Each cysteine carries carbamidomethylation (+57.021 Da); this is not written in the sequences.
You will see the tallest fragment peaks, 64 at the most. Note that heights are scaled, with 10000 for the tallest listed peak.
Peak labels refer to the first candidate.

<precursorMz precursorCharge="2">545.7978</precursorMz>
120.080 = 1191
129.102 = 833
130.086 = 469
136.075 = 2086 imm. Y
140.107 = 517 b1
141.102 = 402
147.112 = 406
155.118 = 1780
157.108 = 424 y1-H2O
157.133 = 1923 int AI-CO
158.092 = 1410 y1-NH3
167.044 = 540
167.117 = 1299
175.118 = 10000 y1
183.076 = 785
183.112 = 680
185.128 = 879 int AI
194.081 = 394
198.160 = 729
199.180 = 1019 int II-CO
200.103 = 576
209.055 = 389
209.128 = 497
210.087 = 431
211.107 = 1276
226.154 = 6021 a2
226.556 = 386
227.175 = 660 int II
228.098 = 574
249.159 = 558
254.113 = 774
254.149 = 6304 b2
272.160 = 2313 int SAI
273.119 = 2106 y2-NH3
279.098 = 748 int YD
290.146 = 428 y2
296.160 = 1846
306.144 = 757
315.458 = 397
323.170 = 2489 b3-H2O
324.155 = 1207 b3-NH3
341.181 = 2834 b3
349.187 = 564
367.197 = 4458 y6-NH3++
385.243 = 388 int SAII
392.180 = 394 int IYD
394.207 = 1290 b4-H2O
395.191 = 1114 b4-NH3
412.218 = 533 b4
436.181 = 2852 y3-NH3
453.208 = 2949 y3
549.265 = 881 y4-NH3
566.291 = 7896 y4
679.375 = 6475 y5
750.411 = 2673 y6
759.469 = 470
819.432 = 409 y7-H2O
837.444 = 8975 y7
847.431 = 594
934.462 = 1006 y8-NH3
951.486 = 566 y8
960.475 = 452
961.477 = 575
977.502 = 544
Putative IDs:
#1 [+26.0157]-LNSAIIYDR | high
Calculated monoisotopic mass: 1089.5819 Da | Share of listed intensity explained: 80% | Backbone bonds with an ion: 8 of 8 | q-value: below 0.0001 | Protein: Ribonucleoside-diphosphate reductase large subunit (RRM1, P23921) | Protein's organism: Homo sapiens | Measured neutral mass: 1089.581 Da | Residues the ladder does not order: none

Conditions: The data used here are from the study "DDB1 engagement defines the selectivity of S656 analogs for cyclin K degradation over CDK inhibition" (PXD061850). The sample material stems from Homo sapiens. The study characterises S656, a molecular glue degrader that drives CRL4-dependent degradation of cyclin K, found in a phenotypic screen of primary acute myeloid leukemia specimens. Whole-proteome mass spectrometry compared OCI-AML5 cells treated for 5 hours with 8 µM S656 or DMSO vehicle in biological triplicate. Conditions of this sample: strain: OCI-AML5; material: cells. Digestion was done with trypsin. Acquired on Q Exactive HF with HCD.